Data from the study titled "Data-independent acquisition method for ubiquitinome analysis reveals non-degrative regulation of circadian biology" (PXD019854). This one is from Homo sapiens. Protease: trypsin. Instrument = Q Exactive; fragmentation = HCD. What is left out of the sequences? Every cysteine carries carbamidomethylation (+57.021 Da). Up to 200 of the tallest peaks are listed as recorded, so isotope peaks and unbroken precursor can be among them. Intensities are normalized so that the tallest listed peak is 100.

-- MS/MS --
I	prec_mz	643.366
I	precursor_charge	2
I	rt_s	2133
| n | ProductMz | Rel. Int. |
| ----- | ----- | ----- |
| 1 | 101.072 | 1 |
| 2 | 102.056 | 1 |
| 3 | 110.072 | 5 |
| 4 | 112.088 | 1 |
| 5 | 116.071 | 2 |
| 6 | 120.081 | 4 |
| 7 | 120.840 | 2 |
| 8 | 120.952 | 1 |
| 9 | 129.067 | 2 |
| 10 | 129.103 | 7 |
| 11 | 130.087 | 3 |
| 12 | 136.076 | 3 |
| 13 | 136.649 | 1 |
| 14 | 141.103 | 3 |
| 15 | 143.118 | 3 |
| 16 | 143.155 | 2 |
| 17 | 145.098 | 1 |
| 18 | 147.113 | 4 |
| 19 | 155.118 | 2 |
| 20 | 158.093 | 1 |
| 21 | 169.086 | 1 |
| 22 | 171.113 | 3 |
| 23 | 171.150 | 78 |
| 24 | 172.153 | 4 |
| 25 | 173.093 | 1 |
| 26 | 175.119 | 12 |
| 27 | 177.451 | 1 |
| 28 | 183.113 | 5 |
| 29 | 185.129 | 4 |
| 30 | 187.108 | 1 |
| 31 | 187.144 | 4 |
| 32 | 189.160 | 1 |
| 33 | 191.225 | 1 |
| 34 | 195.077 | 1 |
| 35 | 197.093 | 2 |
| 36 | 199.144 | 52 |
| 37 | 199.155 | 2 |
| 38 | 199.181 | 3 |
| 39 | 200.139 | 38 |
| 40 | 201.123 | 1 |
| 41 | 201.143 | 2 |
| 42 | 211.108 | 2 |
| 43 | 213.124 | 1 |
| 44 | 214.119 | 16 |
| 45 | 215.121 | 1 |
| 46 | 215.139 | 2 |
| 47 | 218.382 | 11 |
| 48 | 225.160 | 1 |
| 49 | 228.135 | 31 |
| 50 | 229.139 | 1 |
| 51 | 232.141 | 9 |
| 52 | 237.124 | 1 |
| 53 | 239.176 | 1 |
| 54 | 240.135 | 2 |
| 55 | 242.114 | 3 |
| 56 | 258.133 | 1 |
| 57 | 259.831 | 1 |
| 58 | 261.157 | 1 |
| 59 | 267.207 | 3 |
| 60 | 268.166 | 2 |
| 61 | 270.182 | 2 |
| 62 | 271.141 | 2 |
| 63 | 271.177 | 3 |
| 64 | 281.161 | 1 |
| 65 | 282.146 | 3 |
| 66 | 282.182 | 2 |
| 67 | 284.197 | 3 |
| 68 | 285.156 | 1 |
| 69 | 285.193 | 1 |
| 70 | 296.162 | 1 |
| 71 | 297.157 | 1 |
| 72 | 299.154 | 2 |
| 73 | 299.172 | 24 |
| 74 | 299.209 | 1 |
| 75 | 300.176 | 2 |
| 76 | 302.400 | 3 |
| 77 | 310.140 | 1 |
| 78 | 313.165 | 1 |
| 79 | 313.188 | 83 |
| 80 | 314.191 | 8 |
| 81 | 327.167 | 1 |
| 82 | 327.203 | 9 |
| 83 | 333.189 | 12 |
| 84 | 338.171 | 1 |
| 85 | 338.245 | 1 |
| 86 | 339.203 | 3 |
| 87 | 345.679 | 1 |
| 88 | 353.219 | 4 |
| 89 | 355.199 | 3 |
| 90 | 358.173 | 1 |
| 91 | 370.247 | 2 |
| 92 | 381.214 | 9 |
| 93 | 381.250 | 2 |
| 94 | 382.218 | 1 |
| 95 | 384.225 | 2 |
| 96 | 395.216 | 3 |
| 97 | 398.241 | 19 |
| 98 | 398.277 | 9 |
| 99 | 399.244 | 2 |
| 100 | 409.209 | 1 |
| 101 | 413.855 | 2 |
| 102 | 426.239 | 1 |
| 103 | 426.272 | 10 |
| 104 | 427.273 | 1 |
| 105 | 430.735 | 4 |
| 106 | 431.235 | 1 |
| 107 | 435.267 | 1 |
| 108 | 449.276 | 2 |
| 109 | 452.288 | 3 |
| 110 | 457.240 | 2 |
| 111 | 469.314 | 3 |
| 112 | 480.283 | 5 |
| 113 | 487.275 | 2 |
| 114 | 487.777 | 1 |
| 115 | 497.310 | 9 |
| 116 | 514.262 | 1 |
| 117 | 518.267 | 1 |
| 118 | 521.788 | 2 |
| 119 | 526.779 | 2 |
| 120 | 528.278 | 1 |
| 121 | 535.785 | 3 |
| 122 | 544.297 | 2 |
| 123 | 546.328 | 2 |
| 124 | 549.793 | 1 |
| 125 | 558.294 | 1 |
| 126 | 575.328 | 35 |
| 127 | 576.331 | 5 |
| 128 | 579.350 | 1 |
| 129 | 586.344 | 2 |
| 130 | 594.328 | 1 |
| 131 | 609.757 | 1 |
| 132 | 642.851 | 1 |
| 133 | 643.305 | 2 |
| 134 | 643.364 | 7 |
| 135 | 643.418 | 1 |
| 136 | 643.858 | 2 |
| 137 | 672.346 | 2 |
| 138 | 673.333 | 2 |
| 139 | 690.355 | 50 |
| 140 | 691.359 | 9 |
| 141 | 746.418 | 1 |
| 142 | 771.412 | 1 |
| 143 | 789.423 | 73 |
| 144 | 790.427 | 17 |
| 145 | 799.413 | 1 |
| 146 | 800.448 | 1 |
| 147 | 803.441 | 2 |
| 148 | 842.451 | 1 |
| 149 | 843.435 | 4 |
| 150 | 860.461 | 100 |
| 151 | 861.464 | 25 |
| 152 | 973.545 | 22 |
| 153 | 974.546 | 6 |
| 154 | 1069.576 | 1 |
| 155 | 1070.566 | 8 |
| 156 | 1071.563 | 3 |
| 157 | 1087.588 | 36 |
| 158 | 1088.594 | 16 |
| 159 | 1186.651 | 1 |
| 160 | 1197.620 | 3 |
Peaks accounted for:
- y1+ +R, 175.12
- y2+ +G, 232.14
- y3+ +T, 333.19
- y4+ +K[+114.0429], 575.33
- y5+ +D, 690.36
- y5++, 345.68
- y6+ +V, 789.42
- y6++, 395.22
- y7+ +A, 860.46
- y7++, 430.74
- y8+ +L, 973.55
- y8++, 487.28
- y9+ +N, 1087.59
- y9++, 544.30
- y10+ +V, 1186.65
- b2+ +VV, 199.14
- b3+ +N, 313.19
- b4+ +L, 426.27
- b5+ +A, 497.31
- y1-NH3+, 158.09
- y5-H2O+, 672.35
- y5-NH3+, 673.33
- y6-H2O+, 771.41
- y7-H2O+, 842.45
- y7-NH3+, 843.44
- y9-H2O+, 1069.58
- y9-NH3+, 1070.57
- y9-NH3++, 535.79
- b3-NH3+, 296.16
- b5-NH3+, 480.28
- b6-NH3+, 579.35
- a2+, 171.15
- a3+, 285.19
- a4+, 398.28
- a5+, 469.31
- p++, 643.36
- int AV-CO, 143.12
- int AV, 171.11
- int LA, 185.13
- int NL-CO, 200.14
- int VN, 214.12
- int NL, 228.14
- int LAV, 284.20
- int NLA, 299.17
- int VNL, 327.20
- int DK[+114.0429], 358.17
- int VNLA, 398.24
- int VDK[+114.0429], 457.24
- int AVDK[+114.0429], 528.28
- int VDK[+114.0429]T, 558.29
- immonium R-NH3, 112.09
- a2+ iso1, 172.15
- int NL-CO iso1, 201.14
- int VN iso1, 215.12
- int NL iso1, 229.14
- int NLA iso1, 300.18
- b3+ iso1, 314.19
- int VNLA iso1, 399.24
- b4+ iso1, 427.27
- y7++ iso1, 431.24
- y8++ iso1, 487.78
- y4+ iso1, 576.33
- y5+ iso1, 691.36
- y6+ iso1, 790.43
- y7+ iso1, 861.46
- y8+ iso1, 974.55
- y9-NH3+ iso1, 1071.56
- y9+ iso1, 1088.59
Rank 1: VVNLAVDK[+114.0429]TGR
Confidence: confident
Not ruled out: nothing close
PTMs: a diglycine remnant of ubiquitin on K8 | Calculated mass: 1284.7150 Da | Backbone bonds with an ion: 10 of 10 | Protein's organism: Homo sapiens | Observed mass: 1284.717 Da | Order not shown by the fragments: none